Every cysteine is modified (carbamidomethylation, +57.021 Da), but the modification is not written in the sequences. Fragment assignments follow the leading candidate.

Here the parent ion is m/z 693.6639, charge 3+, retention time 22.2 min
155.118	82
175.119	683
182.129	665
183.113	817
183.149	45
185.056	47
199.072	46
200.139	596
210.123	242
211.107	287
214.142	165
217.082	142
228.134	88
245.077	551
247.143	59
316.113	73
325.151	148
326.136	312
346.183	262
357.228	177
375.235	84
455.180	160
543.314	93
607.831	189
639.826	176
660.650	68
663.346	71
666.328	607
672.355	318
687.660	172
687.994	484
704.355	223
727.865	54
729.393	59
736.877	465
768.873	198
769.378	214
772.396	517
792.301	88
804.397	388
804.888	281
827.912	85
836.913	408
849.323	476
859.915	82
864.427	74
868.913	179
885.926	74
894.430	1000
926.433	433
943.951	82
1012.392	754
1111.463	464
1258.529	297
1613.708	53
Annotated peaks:
mz,ion
175.119,y1 +R
639.826,y10²⁺
704.355,y11²⁺ +E
768.873,y12²⁺ +E
804.397,y13²⁺ +A
868.913,y14²⁺ +E
926.433,y15²⁺ +D
228.134,b2 +QV
607.831,y10-CH4SO²⁺
672.355,y11-CH4SO²⁺
736.877,y12-CH4SO²⁺
772.396,y13-CH4SO²⁺
836.913,y14-CH4SO²⁺
859.915,y14-H2O²⁺
894.430,y15-CH4SO²⁺
210.123,b2-H2O
211.107,b2-NH3
325.151,b3-H2O
326.136,b3-NH3
455.180,b4-NH3
200.139,a2
687.660,prec-H2O³⁺
687.994,prec-NH3³⁺
316.113,int(DEA)
769.378,y12²⁺ 13C
Candidate sequences:
  QVDEAEEEVTRM(+15.99)NTQKR 0.90
Mods: oxidation on M12; Calculated mass: 2077.9698 Da; Precursor mass error: +0.0 ppm; Explained intensity: 54%; Backbone bonds with an ion: 7 of 16; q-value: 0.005; Source protein: Myosin motor domain-containing protein (DPMN_026642, A0A9D4RDQ0); Stretches of unproven order: Q1-V2, E8-K16

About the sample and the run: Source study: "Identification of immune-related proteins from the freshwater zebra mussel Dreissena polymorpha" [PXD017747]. This sample is of Dreissena polymorpha origin. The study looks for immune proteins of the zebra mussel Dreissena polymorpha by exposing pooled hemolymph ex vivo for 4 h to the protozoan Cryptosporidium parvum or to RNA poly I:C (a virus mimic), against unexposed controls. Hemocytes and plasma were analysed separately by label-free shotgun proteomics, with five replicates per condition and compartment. Enzymatic digestion was performed using trypsin. Measurements were performed with Q Exactive HF as the instrument.